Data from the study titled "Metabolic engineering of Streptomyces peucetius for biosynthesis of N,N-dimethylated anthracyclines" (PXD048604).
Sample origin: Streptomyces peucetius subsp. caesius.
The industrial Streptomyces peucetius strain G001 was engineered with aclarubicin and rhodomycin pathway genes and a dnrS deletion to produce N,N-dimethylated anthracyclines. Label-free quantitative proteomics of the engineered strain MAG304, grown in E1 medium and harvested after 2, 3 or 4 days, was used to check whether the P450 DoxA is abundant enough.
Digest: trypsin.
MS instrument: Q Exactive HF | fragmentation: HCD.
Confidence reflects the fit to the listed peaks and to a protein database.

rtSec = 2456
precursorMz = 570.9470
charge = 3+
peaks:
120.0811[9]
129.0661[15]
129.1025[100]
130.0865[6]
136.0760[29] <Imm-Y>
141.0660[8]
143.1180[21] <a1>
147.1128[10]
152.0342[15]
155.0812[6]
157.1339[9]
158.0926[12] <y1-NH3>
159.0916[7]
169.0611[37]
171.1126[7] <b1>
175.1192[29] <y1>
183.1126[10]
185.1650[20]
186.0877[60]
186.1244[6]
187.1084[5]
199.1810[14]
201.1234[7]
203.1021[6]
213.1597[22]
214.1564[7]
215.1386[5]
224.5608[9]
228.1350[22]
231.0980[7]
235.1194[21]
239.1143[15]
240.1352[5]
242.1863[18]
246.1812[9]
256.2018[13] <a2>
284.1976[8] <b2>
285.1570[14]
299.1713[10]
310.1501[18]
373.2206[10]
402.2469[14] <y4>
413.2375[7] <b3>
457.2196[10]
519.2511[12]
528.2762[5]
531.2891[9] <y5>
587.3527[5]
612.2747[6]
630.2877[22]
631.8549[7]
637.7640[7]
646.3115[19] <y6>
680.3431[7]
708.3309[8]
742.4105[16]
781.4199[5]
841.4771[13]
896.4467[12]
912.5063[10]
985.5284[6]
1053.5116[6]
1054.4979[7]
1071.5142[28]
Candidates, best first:
* [Carbamidomethyl]-LLETSDYSVDEVAGR | 0.75
Precursor neutral mass: 1709.819 Da